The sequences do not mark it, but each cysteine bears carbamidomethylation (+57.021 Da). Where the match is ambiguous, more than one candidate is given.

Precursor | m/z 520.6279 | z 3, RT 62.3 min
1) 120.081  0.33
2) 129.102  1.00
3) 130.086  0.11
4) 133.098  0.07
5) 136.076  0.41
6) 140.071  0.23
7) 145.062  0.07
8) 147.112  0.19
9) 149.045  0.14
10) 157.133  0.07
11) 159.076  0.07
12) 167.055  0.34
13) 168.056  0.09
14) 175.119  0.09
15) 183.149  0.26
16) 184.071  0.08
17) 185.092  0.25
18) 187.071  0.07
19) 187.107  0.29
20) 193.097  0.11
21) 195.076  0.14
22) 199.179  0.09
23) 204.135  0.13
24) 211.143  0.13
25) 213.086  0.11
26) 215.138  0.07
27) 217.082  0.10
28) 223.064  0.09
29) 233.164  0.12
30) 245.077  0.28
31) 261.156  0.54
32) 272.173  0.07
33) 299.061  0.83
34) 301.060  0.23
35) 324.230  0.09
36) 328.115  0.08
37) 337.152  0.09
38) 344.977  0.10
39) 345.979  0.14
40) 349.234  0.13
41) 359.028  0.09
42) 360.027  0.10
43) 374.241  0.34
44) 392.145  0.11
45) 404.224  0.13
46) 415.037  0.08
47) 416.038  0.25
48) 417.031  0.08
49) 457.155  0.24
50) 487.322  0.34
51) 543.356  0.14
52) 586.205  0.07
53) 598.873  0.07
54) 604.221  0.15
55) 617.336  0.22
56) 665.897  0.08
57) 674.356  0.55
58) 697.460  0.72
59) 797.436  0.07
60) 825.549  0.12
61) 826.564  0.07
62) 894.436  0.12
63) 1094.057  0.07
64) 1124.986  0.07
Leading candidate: ETDEFLKPIILGGK
ID confidence: secure
Also possible: n/a
Mods: none; Chemical formula: C72H118N16O22; Calculated mass: 1558.8607 Da; Mass error: +0.8 ppm; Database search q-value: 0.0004; From protein: 2,3-bisphosphoglycerate-independent phosphoglycerate mutase (ASPBRDRAFT_125061, A0A1L9UK64); Location: 238-251; Organism: Aspergillus brasiliensis; Observed mass: 1558.862 Da; Residues the ladder does not order: E1-E4, F5-L6, P8-I9
Peak identities:
147.11  y1
204.14  y2
261.16  y3
374.24  y4
487.32  y5
697.46  y7
349.23  y7²⁺
825.55  y8
543.36  y10²⁺
129.10  y1-H2O
130.09  y1-NH3
187.11  y2-NH3
598.87  y11-H2O²⁺
213.09  b2-H2O
328.12  b3-H2O
457.16  b4-H2O
604.22  b5-H2O
324.23  int. PII
392.15  int. DEF
120.08  imm(F)

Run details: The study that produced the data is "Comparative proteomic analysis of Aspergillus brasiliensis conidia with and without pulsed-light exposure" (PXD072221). Organism of origin: Aspergillus brasiliensis CBS 101740. Experimental condition: strain: CBS 101740; material: conidia; treatment: untreated control; dose: 0 J/cm2. Cleavage enzyme: trypsin. Recorded on Q Exactive HF.